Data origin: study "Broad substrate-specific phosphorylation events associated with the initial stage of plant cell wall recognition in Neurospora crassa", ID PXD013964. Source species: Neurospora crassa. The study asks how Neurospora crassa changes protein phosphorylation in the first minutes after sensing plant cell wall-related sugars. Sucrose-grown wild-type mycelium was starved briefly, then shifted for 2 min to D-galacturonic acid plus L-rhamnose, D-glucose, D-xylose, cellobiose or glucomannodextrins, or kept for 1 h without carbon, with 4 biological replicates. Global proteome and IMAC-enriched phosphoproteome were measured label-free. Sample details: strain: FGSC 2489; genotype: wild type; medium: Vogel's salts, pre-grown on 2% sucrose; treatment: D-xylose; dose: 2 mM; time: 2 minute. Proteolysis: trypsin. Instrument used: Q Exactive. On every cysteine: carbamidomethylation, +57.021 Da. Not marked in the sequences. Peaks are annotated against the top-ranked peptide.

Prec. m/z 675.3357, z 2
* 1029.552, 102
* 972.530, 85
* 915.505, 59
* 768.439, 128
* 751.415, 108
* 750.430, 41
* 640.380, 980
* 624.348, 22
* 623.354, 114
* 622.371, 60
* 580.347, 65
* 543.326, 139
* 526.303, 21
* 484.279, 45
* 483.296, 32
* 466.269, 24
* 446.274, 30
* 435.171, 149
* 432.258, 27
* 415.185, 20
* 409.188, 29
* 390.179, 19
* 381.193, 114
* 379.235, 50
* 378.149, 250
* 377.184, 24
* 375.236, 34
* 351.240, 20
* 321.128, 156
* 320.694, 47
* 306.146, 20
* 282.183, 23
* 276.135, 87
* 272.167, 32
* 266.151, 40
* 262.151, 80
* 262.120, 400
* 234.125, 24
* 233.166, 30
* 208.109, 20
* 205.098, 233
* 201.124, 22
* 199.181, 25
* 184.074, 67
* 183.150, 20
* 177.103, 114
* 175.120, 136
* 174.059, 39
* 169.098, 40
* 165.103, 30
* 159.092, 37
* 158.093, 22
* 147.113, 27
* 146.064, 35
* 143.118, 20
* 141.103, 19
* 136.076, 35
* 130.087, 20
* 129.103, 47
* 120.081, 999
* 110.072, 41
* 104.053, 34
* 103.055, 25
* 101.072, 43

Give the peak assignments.
101.07 [imm Q], 104.05 [imm M], 120.08 [imm F], 141.10 [internal-PA-28], 146.06 [a1], 158.09 [y1-17], 169.10 [internal-PA], 174.06 [b1], 175.12 [y1], 177.10 [internal-FG-28], 201.12 [internal-LS], 205.10 [internal-FG], 262.12 [internal-FGG], 262.15 [y2], 266.15 [internal-PPA], 276.14 [internal-FQ], 282.18 [internal-PAL], 320.69 [y6^2], 321.13 [b2], 375.24 [y3], 378.15 [b3], 379.24 [internal-PPAL], 390.18 [internal-GGFQ], 409.19 [internal-FGGF], 435.17 [b4], 446.27 [y4], 466.27 [internal-PPALS], 526.30 [y5-17], 543.33 [y5], 622.37 [y6-18], 623.35 [y6-17], 640.38 [y6], 750.43 [y7-18], 751.42 [y7-17], 768.44 [y7], 915.51 [y8], 972.53 [y9], 1029.55 [y10]

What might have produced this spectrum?
1. (ac)-MFGGFQPPALSR (99%)

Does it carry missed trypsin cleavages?
Zero.

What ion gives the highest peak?
That's imm F at m/z 120.081, in other words the immonium ion of phenylalanine.

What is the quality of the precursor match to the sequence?
The m/z calculates to 675.3372, so the error is -2.2 ppm.

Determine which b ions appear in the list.
b1, b2, b3 and b4.